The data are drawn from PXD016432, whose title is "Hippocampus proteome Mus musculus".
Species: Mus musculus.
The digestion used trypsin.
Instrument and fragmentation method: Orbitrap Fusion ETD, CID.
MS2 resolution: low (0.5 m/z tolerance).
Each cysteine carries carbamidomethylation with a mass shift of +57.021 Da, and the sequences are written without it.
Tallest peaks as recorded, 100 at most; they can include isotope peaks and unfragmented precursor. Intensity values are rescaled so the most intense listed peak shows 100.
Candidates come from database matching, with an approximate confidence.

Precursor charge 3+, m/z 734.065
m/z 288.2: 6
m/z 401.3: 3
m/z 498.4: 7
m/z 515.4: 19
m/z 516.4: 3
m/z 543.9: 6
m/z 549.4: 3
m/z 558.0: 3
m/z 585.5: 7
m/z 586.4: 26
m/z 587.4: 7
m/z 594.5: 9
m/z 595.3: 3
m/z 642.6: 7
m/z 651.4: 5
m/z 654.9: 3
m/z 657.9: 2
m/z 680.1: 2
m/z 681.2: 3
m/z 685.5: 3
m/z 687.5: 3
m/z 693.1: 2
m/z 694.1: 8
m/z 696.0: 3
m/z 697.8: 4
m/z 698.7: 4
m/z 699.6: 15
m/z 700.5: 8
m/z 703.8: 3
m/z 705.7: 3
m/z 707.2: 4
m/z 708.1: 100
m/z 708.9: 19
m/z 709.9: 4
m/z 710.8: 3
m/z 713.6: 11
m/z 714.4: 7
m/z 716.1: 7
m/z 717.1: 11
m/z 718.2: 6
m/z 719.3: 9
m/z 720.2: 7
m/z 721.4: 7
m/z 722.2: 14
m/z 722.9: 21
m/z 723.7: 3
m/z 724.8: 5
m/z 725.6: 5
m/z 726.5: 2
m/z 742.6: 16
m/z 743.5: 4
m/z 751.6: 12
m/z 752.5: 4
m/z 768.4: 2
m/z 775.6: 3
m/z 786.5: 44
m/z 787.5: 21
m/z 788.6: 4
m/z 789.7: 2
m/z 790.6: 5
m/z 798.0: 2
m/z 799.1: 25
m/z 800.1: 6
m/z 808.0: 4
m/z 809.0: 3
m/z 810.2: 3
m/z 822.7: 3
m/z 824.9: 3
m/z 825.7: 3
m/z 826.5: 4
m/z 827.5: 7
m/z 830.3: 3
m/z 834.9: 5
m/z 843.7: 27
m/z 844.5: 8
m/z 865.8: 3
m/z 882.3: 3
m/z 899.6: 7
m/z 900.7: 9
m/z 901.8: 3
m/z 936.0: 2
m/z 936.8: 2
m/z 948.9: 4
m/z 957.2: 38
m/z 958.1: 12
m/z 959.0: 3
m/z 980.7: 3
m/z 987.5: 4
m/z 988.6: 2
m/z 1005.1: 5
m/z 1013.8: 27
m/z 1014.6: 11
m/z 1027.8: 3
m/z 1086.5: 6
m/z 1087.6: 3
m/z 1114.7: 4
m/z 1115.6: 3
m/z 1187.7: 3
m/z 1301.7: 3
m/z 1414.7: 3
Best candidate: not identified
Neutral mass: 2199.173 Da